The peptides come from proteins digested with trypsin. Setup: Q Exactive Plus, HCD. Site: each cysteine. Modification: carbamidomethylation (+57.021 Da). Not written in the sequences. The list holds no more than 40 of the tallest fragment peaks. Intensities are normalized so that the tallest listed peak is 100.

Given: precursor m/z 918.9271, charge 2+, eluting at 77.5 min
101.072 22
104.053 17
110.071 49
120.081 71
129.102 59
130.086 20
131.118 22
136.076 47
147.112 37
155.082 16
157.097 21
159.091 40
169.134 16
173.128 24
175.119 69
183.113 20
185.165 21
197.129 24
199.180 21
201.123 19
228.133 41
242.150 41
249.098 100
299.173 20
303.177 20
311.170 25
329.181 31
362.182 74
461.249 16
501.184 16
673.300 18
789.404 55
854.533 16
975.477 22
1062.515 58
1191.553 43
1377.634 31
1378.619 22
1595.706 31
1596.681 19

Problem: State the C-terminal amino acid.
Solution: The residue is arginine (R).

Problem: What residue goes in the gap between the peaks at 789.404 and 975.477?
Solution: Between the peaks lies a gap of 186.073, matching tryptophan (W), for which the residue mass is 186.079.

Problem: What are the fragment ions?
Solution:
175.119	y1
789.404	y7
975.477	y8
1062.515	y9
1191.553	y10
1377.634	y11
1595.706	y13
242.150	b2
329.181	b3
311.170	b3-18
101.072	immonium Q
104.053	immonium M
159.091	immonium W

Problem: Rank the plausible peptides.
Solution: IQSMWESWGNNMVVR (0.99)